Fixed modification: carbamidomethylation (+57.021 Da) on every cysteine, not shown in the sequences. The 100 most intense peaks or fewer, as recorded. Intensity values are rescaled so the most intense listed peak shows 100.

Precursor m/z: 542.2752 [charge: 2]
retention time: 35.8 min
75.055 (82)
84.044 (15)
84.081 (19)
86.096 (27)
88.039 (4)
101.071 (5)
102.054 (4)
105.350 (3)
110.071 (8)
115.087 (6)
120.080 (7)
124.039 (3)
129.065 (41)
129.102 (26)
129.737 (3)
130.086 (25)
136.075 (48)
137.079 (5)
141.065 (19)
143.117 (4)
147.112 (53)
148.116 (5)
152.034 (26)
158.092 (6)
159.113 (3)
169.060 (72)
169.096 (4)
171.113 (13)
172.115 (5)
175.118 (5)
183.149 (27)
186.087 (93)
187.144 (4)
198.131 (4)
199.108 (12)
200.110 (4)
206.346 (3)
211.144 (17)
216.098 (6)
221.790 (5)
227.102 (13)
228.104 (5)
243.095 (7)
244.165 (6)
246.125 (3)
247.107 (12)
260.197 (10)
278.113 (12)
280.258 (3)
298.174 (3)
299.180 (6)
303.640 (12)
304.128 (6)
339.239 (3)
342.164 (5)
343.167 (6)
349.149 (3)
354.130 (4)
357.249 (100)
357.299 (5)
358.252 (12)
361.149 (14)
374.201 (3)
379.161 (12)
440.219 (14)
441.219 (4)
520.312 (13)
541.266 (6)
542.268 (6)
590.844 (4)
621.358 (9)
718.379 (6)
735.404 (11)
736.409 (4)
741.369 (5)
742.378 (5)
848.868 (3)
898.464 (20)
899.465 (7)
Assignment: GQYNTYPIK (prob. 0.99)
Precursor error: -3.5 ppm; Matched intensity: 62%; Backbone bonds with an ion: 7 of 8; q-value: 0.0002; Source protein: Protein transport protein Sec61 subunit alpha isoform 1 (SEC61A1, P61619); Position in protein: 274-282; Taxon: Homo sapiens; Residues whose order the peaks leave open: G1-Q2
Ions assigned: 84.044 imm Q-NH3; 84.081 imm K-NH3; 86.096 imm L/I; 101.071 imm Q; 129.102 y1-H2O; 130.086 y1-NH3; 136.075 imm Y; 137.079 imm Y+i; 147.112 y1; 148.116 y1+i; 158.092 a2; 169.060 b2-NH3; 183.149 int. PI-CO; 186.087 b2; 211.144 int. PI; 216.098 int. NT; 260.197 y2; 278.113 int. YN; 339.239 y3-H2O; 349.149 b3; 357.249 y3; 358.252 y3+i; 361.149 int. YNT-H2O; 379.161 int. YNT; 520.312 y4; 621.358 y5; 718.379 y6-NH3; 735.404 y6; 736.409 y6+i; 898.464 y7; 899.465 y7+i

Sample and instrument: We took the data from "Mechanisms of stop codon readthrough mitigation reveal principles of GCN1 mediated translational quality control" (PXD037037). Species in the dataset: Caenorhabditis elegans and Homo sapiens. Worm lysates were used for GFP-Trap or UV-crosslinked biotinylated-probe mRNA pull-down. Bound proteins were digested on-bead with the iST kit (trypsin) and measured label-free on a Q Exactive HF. The protein sample was treated with trypsin for digestion. Fragment spectra were generated by HCD and measured on Q Exactive HF.